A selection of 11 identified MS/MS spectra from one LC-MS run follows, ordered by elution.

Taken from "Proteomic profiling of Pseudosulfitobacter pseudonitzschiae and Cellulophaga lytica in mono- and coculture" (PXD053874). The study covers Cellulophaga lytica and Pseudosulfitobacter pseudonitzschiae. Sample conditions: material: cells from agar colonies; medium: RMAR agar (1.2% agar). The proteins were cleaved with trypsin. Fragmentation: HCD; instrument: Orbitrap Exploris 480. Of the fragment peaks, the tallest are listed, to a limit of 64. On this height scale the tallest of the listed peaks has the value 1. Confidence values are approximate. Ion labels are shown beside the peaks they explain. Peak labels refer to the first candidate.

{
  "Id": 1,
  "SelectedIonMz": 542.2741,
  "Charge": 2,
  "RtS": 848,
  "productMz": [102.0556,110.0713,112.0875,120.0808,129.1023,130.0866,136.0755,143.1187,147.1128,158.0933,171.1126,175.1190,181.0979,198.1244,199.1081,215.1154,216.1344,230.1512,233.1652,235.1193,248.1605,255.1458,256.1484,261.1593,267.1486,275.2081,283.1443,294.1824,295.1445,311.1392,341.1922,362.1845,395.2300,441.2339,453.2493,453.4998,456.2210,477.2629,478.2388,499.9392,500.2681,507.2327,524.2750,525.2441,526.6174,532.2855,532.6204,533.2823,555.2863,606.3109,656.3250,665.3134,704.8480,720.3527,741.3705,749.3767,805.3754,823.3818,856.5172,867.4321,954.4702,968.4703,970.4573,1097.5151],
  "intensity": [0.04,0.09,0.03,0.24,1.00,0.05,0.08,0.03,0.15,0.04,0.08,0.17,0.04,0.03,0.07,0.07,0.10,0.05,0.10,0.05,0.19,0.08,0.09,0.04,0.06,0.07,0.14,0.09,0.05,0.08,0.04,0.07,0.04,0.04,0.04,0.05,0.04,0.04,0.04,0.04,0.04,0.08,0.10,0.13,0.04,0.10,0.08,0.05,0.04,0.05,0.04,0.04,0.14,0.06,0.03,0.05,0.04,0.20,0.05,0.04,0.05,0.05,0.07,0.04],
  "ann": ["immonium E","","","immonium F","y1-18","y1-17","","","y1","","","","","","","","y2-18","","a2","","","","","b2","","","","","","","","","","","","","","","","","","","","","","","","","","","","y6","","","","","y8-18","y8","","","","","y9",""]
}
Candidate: IFGTTSENSK
Conf.: 90%
Other possibilities: none found
Protein match: Tetratricopeptide TPR_1 repeat-containing protein (Celly_2492, F0RI28) | Residues: 311-320

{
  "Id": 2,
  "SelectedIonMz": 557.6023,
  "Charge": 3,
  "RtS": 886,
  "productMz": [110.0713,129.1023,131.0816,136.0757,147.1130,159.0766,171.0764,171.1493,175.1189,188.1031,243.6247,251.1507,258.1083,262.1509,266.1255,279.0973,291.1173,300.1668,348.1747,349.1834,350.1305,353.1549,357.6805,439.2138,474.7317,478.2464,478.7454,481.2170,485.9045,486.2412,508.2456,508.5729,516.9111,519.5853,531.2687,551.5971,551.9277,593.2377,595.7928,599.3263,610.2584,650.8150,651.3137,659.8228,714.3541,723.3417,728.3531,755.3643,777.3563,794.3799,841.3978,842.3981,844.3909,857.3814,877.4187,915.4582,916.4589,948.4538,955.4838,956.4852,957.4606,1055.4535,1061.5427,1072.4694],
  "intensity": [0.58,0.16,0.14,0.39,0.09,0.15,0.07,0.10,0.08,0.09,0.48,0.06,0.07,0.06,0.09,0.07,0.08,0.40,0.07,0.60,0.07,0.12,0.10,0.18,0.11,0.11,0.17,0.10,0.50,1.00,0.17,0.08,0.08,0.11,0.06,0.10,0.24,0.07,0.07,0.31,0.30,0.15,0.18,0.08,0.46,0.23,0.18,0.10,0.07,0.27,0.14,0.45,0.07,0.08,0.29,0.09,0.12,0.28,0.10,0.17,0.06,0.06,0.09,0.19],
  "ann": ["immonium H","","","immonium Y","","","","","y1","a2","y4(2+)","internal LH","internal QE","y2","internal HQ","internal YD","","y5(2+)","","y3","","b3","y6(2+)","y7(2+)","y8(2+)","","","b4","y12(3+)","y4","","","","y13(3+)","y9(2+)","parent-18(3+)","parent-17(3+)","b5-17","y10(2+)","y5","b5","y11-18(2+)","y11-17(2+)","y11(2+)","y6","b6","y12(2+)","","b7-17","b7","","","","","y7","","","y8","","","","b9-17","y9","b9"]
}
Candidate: NTHQEIAYDLHSSR
Conf.: 99%
Other possibilities: none found
Protein match: Putative transcriptional regulator, Crp/Fnr family (Celly_3270, F0RF70) | Residues: 169-182

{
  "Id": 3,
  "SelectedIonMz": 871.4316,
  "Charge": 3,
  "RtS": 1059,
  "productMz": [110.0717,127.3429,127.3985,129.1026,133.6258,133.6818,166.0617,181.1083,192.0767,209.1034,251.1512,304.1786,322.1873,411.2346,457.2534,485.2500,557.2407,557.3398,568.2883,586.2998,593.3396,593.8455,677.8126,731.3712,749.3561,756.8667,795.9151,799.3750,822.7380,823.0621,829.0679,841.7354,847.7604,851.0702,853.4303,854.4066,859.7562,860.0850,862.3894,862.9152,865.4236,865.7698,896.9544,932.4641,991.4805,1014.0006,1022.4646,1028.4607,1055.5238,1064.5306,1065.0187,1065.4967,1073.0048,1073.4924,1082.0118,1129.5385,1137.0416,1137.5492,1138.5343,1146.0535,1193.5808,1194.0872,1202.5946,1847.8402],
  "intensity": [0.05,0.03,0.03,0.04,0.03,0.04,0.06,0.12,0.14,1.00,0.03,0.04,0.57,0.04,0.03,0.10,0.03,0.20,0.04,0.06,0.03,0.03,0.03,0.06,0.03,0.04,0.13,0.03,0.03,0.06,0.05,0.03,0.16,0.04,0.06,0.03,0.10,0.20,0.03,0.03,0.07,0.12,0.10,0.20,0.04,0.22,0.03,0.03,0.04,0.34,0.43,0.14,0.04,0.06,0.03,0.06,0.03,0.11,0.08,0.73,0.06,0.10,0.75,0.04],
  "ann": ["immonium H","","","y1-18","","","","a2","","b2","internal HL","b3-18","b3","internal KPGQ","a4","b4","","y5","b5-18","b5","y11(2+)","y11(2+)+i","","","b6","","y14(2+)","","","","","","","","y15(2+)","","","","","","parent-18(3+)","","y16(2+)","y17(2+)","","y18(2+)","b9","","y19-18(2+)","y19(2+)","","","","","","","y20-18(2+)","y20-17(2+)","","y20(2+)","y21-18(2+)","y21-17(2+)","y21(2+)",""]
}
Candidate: AHLYTYASDEFEGRETGKPGQKK
Conf.: 90%
Other possibilities: none found
Protein match: Peptidase M28 (Celly_3141, F0RE03) | Residues: 49-71

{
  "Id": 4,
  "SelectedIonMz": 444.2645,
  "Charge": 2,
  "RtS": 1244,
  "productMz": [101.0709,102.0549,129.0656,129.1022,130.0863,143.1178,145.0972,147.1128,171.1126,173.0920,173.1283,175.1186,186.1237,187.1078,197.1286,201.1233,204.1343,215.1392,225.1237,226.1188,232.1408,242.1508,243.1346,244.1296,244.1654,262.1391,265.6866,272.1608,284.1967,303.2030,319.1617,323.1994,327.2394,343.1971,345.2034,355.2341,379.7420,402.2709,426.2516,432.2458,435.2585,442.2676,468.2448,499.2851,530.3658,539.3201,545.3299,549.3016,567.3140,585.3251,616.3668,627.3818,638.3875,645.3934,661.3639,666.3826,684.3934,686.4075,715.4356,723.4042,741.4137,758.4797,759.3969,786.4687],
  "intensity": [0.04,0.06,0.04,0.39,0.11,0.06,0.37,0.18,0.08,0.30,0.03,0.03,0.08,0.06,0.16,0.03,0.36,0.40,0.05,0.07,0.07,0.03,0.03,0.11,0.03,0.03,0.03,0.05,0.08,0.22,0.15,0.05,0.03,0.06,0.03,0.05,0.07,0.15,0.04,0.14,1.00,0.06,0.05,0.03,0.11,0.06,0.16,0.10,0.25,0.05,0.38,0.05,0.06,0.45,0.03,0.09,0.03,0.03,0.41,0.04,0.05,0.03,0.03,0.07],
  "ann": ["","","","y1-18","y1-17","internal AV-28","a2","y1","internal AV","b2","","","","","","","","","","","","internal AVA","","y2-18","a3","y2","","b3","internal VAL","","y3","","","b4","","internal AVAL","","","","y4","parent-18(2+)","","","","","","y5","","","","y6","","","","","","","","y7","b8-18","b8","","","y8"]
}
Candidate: TAVALIGDK
Conf.: 99%
Other possibilities: none found
Protein match: Probable nicotinate-nucleotide pyrophosphorylase [carboxylating] (Celly_0316, F0RHP2) | Residues: 233-241

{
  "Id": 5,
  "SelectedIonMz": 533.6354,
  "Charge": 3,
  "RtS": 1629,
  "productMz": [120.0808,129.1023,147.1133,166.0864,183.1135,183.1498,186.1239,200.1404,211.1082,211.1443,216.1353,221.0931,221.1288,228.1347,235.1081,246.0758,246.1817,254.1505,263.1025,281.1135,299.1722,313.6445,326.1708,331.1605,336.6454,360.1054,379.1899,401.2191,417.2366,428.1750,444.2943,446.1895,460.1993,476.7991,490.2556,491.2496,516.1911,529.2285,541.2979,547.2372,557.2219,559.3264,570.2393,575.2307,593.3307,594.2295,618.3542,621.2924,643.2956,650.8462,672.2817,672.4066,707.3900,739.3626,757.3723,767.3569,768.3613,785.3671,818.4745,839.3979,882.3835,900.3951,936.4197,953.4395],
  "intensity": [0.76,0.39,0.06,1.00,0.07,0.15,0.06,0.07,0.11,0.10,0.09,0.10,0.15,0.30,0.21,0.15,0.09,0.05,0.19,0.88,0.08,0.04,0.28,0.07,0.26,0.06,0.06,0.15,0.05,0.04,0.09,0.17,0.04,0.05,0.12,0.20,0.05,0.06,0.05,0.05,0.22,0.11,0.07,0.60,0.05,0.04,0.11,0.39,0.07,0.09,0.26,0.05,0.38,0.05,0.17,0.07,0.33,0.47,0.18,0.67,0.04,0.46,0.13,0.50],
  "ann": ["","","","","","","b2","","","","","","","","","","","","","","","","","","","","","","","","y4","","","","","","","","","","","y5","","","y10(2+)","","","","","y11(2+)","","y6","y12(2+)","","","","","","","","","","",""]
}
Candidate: GKLDRIDEIDGVLR
Conf.: 90%
Other possibilities: none found
Protein match: PD-(D/E)XK endonuclease-like domain-containing protein (Celly_1242, F0RGP1) | Residues: 790-803
Probably mixed in: SKDDEPIDF, charge 2, m/z 533.24; its peaks: y1 166.0864, b2 216.1353, y2 281.1135, b3 331.1605, b4 446.1895, y4 491.2496, b5 575.2307, b6 672.2817, b7 785.3671, b8 900.3951

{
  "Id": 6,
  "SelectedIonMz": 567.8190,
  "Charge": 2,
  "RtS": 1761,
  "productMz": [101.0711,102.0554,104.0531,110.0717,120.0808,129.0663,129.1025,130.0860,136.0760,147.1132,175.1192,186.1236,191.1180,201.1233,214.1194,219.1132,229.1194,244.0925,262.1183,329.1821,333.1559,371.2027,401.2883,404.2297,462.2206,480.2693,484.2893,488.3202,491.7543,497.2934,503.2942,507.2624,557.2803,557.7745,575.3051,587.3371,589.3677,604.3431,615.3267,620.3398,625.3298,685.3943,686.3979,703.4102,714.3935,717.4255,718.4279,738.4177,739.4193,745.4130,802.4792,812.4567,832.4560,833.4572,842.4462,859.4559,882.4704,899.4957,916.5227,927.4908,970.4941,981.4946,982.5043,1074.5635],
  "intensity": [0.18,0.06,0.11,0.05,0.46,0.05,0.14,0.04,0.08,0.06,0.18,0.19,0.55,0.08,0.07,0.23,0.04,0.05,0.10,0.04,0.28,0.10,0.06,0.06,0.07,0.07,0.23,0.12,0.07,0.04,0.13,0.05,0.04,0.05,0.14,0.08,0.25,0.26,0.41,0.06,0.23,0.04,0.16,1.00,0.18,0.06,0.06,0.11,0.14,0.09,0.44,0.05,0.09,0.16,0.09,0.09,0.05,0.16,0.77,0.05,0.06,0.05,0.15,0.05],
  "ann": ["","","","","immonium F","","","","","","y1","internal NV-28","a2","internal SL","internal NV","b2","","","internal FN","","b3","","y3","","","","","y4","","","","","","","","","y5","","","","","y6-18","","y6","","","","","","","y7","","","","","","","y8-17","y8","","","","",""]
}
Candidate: AFNVNTSLIR
Conf.: 99%
Other possibilities: none found
Protein match: Regulatory protein MerR (Celly_0695, F0RBR3) | Residues: 19-28
Probably mixed in: PRLEELQDLTTQVR, charge 3, m/z 566.65; its peaks: y4 503.2942, y5 604.3431, b5 625.3298, y6 717.4255, b6 738.4177, y7 832.4560

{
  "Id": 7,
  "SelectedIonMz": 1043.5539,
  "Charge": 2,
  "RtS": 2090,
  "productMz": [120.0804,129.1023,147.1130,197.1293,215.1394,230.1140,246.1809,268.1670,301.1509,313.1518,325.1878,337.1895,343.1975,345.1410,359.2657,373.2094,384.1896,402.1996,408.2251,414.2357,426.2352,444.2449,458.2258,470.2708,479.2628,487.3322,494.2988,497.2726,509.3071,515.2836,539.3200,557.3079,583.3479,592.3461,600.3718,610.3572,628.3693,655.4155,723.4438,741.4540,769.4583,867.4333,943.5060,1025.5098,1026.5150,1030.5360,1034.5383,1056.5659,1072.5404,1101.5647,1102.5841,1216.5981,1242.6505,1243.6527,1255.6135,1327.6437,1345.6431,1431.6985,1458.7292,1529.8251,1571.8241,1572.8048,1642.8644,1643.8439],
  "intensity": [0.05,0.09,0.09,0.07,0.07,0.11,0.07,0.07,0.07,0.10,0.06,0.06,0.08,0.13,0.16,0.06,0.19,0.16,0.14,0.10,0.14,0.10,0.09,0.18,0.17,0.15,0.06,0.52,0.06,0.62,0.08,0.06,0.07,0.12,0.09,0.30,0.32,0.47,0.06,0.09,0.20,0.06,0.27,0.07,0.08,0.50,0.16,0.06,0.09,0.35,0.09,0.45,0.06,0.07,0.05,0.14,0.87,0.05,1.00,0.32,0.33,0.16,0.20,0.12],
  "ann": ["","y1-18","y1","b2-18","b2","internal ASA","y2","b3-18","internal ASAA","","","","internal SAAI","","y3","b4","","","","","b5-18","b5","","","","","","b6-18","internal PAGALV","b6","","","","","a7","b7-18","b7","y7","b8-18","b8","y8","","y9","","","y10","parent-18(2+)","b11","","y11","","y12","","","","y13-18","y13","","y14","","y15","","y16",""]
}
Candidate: LTASAAIIEDASC[+71.0371]NPAGALVK
Conf.: 90%
Other possibilities: none found
Protein match: Conserved repeat domain protein (Celly_3091, F0RDG6) | Residues: 1808-1828

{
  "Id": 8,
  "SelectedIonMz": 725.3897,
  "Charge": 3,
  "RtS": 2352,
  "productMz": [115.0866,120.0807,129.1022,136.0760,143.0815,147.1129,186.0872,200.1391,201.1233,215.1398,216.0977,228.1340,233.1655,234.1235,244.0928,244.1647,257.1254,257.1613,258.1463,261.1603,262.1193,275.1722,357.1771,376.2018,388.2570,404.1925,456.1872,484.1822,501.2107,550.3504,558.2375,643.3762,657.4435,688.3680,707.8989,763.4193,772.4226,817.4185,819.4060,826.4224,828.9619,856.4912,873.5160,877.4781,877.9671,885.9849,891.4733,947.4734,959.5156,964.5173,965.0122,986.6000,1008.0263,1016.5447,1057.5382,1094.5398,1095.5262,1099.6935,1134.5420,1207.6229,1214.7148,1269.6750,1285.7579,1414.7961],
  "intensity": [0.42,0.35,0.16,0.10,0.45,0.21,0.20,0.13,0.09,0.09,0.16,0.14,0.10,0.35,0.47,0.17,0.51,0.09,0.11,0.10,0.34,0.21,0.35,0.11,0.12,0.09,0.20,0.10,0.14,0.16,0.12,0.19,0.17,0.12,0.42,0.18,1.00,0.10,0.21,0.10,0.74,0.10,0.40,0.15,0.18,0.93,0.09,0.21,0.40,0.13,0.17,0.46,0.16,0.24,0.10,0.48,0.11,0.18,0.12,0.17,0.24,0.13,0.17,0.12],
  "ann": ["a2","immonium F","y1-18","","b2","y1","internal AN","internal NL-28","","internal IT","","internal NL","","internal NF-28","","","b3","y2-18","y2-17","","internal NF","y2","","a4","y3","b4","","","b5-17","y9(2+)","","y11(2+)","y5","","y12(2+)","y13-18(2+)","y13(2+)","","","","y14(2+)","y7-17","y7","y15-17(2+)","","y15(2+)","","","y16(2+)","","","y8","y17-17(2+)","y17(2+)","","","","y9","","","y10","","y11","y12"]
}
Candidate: AANFNLEEADIITDRIIQK
Conf.: 99%
Other possibilities: none found
Protein match: Glutamyl-tRNA reductase (hemA, F0R9N9) | Residues: 366-384
Probably mixed in: NEIFQMAMLEPK, charge 2, m/z 725.86; its peaks: b2 244.0928, y2 244.1647, b3 357.1771, y6 688.3680, y8 947.4734, y9 1094.5398, y10 1207.6229

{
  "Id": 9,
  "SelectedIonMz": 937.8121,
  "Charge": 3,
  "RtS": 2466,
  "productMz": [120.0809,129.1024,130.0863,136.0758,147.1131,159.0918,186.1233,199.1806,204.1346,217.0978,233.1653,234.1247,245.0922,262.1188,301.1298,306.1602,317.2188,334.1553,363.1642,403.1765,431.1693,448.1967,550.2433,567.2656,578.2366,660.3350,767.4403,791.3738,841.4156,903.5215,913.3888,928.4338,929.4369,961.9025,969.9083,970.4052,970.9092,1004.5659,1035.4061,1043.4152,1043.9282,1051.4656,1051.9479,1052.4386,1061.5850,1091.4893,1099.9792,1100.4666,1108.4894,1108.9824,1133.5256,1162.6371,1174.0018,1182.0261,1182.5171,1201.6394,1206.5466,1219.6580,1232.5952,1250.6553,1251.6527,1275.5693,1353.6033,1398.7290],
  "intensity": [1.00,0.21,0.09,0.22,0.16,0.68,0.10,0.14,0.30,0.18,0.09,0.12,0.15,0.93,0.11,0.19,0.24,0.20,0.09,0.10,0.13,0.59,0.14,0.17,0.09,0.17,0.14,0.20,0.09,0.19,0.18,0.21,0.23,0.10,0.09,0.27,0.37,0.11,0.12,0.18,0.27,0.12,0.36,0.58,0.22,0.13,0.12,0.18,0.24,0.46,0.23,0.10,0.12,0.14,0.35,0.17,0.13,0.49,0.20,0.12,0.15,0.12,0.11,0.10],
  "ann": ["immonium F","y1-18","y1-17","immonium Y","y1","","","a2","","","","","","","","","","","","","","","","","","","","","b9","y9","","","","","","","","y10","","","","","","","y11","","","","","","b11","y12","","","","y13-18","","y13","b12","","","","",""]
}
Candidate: LIGGNNSANYEVFNVGTGTGSSVLEAIK
Conf.: 90%
Other possibilities: none found
Protein match: UDP-glucose 4-epimerase (Celly_1621, F0RAA1) | Residues: 251-278
Probably mixed in: FNWFLYNNNDEFNYHMNNDLGK, charge 3, m/z 937.08; its peaks: y2 204.1346, b2 262.1188, y3 317.2188, b3 448.1967, y6 660.3350, y7 791.3738, y8 928.4338

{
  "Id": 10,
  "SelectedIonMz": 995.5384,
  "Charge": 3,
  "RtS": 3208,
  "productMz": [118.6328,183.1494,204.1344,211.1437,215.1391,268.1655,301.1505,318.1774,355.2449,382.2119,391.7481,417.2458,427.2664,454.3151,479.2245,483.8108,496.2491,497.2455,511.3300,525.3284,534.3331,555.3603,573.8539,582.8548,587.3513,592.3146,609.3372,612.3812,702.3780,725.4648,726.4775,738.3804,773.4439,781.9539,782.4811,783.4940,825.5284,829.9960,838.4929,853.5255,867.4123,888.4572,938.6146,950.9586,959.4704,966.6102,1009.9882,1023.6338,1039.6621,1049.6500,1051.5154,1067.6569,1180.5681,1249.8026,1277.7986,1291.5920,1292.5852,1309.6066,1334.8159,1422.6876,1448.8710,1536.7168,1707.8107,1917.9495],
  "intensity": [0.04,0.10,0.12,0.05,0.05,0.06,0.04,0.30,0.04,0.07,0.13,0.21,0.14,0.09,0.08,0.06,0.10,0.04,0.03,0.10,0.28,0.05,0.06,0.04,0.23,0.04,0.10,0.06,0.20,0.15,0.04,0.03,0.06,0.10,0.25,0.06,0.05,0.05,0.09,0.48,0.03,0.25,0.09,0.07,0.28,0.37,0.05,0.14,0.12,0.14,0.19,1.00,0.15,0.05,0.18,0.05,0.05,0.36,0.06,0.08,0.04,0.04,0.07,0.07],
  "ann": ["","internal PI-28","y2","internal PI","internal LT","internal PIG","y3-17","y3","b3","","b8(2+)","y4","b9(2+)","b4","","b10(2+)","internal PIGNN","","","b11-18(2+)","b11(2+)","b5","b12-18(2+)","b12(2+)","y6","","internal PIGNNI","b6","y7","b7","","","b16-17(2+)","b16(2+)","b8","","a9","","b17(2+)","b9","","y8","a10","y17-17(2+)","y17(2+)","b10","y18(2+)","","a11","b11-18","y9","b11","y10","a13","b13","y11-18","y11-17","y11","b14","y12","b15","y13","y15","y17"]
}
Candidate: RVVVTGLGALTPIGNNIEEYWDGLVNGK
Conf.: 99%
Other possibilities: none found
Protein match: 3-oxoacyl-[acyl-carrier-protein] synthase 2 (Celly_1253, F0RGQ2) | Residues: 5-32

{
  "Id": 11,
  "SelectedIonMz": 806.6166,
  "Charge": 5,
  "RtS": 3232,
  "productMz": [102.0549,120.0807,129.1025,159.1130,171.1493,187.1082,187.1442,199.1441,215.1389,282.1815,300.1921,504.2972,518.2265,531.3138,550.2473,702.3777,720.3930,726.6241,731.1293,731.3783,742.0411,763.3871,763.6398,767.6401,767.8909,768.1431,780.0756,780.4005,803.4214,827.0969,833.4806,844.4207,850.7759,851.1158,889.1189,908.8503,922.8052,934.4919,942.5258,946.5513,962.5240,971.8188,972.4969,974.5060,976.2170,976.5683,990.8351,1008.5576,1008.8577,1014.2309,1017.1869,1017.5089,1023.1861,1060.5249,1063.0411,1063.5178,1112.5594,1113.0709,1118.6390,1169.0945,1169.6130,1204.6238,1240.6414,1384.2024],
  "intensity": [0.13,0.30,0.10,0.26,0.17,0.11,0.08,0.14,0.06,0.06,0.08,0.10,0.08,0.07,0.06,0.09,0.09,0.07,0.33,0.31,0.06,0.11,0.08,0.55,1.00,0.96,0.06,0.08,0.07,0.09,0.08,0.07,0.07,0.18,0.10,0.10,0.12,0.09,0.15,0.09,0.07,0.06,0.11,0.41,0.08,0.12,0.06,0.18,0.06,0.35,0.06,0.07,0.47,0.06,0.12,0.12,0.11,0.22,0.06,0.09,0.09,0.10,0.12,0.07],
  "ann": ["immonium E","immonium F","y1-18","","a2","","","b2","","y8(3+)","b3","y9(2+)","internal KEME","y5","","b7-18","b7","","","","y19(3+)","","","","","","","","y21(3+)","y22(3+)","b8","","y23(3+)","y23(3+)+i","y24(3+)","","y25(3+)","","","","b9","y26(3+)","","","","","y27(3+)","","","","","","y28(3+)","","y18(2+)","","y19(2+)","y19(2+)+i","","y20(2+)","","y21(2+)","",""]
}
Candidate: VVTIYSGLEPGFTDAAAIVDEIQKEMEDYKGKPSTVK
Conf.: 99%
Other possibilities: none found
Protein match: Acriflavin resistance protein (Celly_1678, F0RAU6) | Residues: 900-936